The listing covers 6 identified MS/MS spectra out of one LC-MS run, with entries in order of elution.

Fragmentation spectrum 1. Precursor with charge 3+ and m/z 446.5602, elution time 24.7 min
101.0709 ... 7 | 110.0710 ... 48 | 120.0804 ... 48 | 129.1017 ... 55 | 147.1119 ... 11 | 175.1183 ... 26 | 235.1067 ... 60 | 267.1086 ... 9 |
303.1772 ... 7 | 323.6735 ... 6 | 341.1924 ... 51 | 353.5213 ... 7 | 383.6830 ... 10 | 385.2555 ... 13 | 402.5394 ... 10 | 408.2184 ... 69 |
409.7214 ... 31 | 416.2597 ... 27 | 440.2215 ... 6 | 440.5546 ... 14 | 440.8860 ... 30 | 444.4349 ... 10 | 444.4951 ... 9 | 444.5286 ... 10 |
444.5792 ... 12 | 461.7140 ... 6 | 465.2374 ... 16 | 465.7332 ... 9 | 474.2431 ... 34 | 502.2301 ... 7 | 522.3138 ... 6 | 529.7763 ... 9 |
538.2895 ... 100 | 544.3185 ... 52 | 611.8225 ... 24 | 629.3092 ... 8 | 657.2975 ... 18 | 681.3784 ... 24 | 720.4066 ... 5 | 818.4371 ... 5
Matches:
1) N[Deamidated]FKEHHQLQR, 0.99
Calculated mass: 1336.6636 Da
Assignments: Q immonium at 101.0709, H immonium at 110.0710, F immonium at 120.0804, y1+ at 175.1183, a2+ at 235.1067, int. EH at 267.1086, y2+ at 303.1772, y5++ at 341.1924, y9+++ at 408.2184, y6++ at 409.7214, y3+ at 416.2597, parent-H2O+++ at 440.5546, parent-NH3+++ at 440.8860, b7++ at 461.7140, y7-H2O++ at 465.2374, y7-NH3++ at 465.7332, y7++ at 474.2431, b4-H2O+ at 502.2301, y8-NH3++ at 529.7763, y8++ at 538.2895, y4+ at 544.3185, y9++ at 611.8225, b5+ at 657.2975, y5+ at 681.3784, y6+ at 818.4371

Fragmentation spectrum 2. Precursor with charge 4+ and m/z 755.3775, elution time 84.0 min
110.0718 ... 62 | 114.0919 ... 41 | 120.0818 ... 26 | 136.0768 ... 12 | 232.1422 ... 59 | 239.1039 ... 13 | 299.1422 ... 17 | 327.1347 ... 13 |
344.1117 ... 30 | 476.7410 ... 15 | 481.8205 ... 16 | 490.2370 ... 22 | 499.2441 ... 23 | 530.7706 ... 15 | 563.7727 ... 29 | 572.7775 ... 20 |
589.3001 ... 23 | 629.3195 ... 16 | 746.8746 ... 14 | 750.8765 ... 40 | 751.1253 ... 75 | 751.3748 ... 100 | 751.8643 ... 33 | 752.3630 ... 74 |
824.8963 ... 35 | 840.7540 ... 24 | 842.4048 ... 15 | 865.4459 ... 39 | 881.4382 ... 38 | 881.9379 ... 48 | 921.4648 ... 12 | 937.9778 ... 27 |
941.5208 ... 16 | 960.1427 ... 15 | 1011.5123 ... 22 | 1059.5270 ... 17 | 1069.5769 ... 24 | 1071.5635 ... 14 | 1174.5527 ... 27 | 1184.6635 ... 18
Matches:
1) [Acetyl]-VDDKVNFHFILFNNVDGHLYELDGR, 0.90
Calculated mass: 3017.4672 Da
Assignments: H immonium at 110.0718, a1+ at 114.0919, F immonium at 120.0818, Y immonium at 136.0768, y2+ at 232.1422, b2-H2O+ at 239.1039, b8-H2O++ at 490.2370, b8++ at 499.2441, b9-H2O++ at 563.7727, b9++ at 572.7775, y5+ at 589.3001, b10++ at 629.3195, parent-H2O++++ at 750.8765, parent-NH3++++ at 751.1253, parent-NH3++++ isotope at 751.3748, y6+ at 752.3630, y14++ at 824.8963, b7-H2O+ at 842.4048, y7+ at 865.4459, y15++ at 881.4382, y15++ isotope at 881.9379, y23+++ at 921.4648, y16++ at 937.9778, y17++ at 1011.5123, y9+ at 1059.5270, y10+ at 1174.5527

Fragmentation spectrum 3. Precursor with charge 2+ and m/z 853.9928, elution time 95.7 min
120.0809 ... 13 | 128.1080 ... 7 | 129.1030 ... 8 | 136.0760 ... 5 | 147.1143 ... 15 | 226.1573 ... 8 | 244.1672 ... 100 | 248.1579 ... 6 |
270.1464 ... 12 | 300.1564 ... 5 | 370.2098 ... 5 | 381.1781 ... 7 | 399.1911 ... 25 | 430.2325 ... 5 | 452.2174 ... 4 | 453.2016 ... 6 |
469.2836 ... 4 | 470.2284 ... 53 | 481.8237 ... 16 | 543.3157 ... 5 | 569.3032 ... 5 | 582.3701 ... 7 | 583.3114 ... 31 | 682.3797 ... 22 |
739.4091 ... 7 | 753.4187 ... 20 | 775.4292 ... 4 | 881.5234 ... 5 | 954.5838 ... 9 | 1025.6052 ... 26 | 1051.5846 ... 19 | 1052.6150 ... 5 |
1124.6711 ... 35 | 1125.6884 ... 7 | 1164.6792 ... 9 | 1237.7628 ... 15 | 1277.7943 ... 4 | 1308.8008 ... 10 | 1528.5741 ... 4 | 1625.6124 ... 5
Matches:
1) [Acetyl]-INEAIVAVQAIIADPK, 0.99
Calculated mass: 1705.9614 Da
Assignments: a1+ at 128.1080, y1-H2O+ at 129.1030, y1+ at 147.1143, y2-H2O+ at 226.1573, y2+ at 244.1672, b2+ at 270.1464, int. IAD at 300.1564, int. AVQA at 370.2098, b3-H2O+ at 381.1781, b3+ at 399.1911, y4+ at 430.2325, b4-H2O+ at 452.2174, b4-NH3+ at 453.2016, b4+ at 470.2284, y5+ at 543.3157, b5+ at 583.3114, b6+ at 682.3797, b7+ at 753.4187, y10+ at 1025.6052, b10+ at 1051.5846, y11+ at 1124.6711, b11+ at 1164.6792, y12+ at 1237.7628, y13+ at 1308.8008

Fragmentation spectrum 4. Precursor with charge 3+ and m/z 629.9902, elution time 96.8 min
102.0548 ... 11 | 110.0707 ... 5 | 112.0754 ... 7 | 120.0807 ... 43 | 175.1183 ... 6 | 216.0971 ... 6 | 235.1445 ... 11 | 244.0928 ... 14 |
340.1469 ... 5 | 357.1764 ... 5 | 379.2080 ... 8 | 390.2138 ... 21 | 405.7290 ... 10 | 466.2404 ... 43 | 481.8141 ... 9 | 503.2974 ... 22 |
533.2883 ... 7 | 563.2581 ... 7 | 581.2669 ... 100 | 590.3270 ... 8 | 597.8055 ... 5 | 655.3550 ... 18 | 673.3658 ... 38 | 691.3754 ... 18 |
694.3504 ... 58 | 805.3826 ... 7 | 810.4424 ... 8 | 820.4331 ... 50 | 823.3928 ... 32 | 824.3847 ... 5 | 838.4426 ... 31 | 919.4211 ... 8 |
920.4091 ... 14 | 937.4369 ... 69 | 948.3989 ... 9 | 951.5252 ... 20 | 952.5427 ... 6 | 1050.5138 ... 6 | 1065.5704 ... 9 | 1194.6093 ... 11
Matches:
1) [Acetyl]-PLHISTFINELDSGFR, 0.99
Calculated mass: 1886.9527 Da
Assignments: E immonium at 102.0548, H immonium at 110.0707, a1+ at 112.0754, F immonium at 120.0807, y1+ at 175.1183, int. NE-CO at 216.0971, b2-H2O+ at 235.1445, int. NE at 244.0928, int. INE at 357.1764, y3+ at 379.2080, b3+ at 390.2138, y4+ at 466.2404, b4+ at 503.2974, b9++ at 533.2883, y5-H2O+ at 563.2581, y5+ at 581.2669, b5+ at 590.3270, b10++ at 597.8055, b6-H2O+ at 673.3658, b6+ at 691.3754, y6+ at 694.3504, y7-H2O+ at 805.3826, b7-H2O+ at 820.4331, y7+ at 823.3928, b7+ at 838.4426, y8-H2O+ at 919.4211, y8-NH3+ at 920.4091, y8+ at 937.4369, b8+ at 951.5252, y9+ at 1050.5138, b9+ at 1065.5704, b10+ at 1194.6093

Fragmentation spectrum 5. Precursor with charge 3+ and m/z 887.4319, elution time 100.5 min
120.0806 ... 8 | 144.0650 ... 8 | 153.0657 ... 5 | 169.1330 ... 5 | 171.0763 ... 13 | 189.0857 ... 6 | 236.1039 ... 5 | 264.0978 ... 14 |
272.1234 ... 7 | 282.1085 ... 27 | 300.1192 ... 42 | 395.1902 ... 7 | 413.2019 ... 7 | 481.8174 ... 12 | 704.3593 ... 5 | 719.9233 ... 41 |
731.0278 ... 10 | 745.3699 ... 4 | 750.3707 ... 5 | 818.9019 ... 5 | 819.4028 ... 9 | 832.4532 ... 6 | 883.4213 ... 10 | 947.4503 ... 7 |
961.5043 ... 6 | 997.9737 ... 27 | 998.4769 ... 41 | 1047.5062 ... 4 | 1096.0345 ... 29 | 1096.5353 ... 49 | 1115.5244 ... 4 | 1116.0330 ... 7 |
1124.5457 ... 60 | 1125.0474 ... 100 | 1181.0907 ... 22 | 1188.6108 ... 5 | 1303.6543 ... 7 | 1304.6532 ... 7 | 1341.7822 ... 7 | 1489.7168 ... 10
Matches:
1) [Acetyl]-EQLGPVTQEFWDNLEKETEGLR, 0.99
Calculated mass: 2659.2766 Da
Assignments: F immonium at 120.0806, a1+ at 144.0650, a2+ at 272.1234, b2-H2O+ at 282.1085, b2+ at 300.1192, b3-H2O+ at 395.1902, b3+ at 413.2019, y6+ at 704.3593, y12++ at 745.3699, b7-NH3+ at 750.3707, y13++ at 818.9019, y7+ at 832.4532, y14++ at 883.4213, y15++ at 947.4503, y8+ at 961.5043, y16++ at 997.9737, y16++ isotope at 998.4769, y17++ at 1047.5062, y18++ at 1096.0345, y18++ isotope at 1096.5353, y19-H2O++ at 1115.5244, y19-NH3++ at 1116.0330, y19++ at 1124.5457, y19++ isotope at 1125.0474, y20++ at 1181.0907, y10+ at 1188.6108, y11+ at 1303.6543, y11+ isotope at 1304.6532, y12+ at 1489.7168

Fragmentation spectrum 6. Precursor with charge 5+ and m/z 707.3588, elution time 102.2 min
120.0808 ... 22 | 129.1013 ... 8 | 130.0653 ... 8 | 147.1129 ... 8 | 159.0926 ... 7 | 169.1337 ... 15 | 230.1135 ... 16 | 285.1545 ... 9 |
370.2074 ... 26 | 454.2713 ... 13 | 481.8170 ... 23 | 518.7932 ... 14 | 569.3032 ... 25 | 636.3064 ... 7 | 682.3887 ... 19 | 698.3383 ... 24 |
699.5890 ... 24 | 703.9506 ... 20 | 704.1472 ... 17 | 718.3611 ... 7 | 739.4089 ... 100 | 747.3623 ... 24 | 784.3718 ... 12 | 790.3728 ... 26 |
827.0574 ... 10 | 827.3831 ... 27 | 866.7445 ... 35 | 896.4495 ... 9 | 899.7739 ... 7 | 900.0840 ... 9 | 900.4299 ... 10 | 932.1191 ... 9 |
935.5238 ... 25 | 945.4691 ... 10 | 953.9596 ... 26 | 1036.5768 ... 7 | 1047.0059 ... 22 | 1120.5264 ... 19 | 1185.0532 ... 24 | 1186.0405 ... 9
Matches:
1) [Acetyl]-LREQLGPVTQEFWDNLEKETEGLRQEMSK, 0.90
Calculated mass: 3531.7304 Da
Assignments: F immonium at 120.0808, y1-H2O+ at 129.1013, y1+ at 147.1129, W immonium at 159.0926, int. TQ at 230.1135, b4++ at 285.1545, b6++ at 370.2074, b9++ at 518.7932, b4+ at 569.3032, y16+++ at 636.3064, b5+ at 682.3887, y17+++ at 698.3383, parent-NH3^5 at 703.9506, parent-NH3^5 isotope at 704.1472, y12++ at 718.3611, b6+ at 739.4089, y18+++ at 747.3623, y19+++ at 790.3728, y21+++ at 866.7445, y15++ at 896.4495, y22+++ at 899.7739, y23+++ at 932.1191, b8+ at 935.5238, y16++ at 953.9596, b9+ at 1036.5768, y17++ at 1047.0059, y18++ at 1120.5264, y19++ at 1185.0532

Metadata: The biological material was derived from Homo sapiens. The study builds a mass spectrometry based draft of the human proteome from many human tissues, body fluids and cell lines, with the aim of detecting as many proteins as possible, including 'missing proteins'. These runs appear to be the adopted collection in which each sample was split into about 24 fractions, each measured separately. Protein digestion was performed with trypsin. Tandem mass spectra were obtained by HCD.